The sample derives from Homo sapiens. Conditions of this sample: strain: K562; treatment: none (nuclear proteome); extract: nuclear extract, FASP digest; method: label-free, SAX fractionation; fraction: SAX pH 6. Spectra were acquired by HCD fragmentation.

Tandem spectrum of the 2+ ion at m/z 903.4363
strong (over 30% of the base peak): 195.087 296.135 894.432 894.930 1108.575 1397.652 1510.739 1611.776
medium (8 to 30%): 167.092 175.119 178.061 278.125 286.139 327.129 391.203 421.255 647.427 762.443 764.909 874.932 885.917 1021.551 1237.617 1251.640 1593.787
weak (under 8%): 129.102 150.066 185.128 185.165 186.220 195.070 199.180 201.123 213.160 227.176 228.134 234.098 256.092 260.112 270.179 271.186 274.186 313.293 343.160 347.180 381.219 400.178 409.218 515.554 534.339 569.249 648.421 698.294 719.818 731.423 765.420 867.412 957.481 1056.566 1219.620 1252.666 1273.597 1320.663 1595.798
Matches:
- GHTLC(+57.02)ESC(+57.02)VDLLFVR (99%)
Chemical formula: C77H124N22O24S2 | Monoisotopic mass: 1804.8600 Da | Explained intensity: 70% | Cleavages seen: 13 of 14 | Organism: Homo sapiens | Stretches of unproven order: C8-V9
Peak annotations:
  167.092 a2+
  175.119 y1+
  195.087 b2+
  199.180 int LL-CO
  227.176 int LL
  274.186 y2+
  278.125 b3-H2O+
  296.135 b3+
  391.203 b4-H2O+
  409.218 b4+
  421.255 y3+
  534.339 y4+
  569.249 b5+
  647.427 y5+
  698.294 b6+
  762.443 y6+
  874.932 y14++
  894.432 precursor-H2O++
  894.930 precursor-NH3++
  1021.551 y8+
  1108.575 y9+
  1219.620 y10-H2O+
  1237.617 y10+
  1397.652 y11+
  1510.739 y12+
  1593.787 y13-H2O+
  1611.776 y13+